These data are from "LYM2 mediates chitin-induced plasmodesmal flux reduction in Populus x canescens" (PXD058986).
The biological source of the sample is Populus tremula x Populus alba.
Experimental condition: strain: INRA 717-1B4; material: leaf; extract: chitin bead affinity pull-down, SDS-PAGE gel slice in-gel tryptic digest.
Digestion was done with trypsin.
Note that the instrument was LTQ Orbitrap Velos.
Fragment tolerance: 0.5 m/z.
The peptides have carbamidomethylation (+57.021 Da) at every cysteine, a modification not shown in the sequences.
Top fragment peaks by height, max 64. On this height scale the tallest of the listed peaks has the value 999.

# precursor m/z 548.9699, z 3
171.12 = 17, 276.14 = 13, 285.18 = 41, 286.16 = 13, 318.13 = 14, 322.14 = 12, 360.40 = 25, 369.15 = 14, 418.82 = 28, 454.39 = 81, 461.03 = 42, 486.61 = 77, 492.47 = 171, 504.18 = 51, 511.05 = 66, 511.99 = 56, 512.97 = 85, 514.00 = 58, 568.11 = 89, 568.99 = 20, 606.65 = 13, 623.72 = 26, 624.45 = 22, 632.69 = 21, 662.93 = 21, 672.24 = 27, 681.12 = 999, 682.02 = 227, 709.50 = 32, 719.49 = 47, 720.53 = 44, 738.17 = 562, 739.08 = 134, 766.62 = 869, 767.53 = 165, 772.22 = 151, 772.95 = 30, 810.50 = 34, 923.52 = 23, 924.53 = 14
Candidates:
- IGNPEISSKPVQFTK - 99%
Modified residues: none | Matched intensity: 66% | Neutral mass: 1643.888 Da | Residues the ladder does not order: S7-K9, P10-K15
Identified fragments: {"171.12": "b2", "285.18": "b3", "360.40": "y6^2", "454.39": "y12^3", "492.47": "y13^3", "568.11": "y10^2", "624.45": "b6", "632.69": "y11^2", "681.12": "y12^2", "719.49": "y6", "738.17": "y13^2", "766.62": "y14^2"}